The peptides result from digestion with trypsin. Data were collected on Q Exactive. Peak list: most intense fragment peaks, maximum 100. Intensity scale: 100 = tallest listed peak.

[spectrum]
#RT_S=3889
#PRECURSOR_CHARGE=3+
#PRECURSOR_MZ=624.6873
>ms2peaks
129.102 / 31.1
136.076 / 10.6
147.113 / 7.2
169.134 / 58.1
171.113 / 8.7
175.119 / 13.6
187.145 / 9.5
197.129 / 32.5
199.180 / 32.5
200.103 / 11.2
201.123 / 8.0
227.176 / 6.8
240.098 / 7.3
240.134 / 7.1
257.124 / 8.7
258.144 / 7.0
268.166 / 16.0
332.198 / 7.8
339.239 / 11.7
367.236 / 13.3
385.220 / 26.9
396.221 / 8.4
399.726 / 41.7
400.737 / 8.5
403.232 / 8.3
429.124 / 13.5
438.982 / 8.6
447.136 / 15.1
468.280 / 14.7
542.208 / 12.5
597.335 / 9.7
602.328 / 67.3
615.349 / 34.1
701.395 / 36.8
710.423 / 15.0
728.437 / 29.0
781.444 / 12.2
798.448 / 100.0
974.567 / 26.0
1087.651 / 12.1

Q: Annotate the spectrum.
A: 129.10: y1-H2O | 147.11: y1 | 169.13: internal-PV-CO | 171.11: a2 | 197.13: internal-PV | 200.10: internal-AQ | 257.12: internal-QQ | 258.14: y2-NH3 | 268.17: internal-PLG | 332.20: internal-FLA | 367.24: internal-PLGV | 385.22: y3-H2O | 399.73: y7 2+ | 403.23: y3 | 468.28: b5 | 597.34: b6-H2O | 602.33: y5 | 615.35: b6 | 701.40: y6 | 710.42: b7-H2O | 728.44: b7 | 798.45: y7

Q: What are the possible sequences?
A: TPLGVFLAQFPVAQQQK (99%)

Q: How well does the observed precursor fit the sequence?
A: The computed m/z is 624.6841; the error is therefore +5.1 ppm.

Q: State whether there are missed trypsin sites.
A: None present.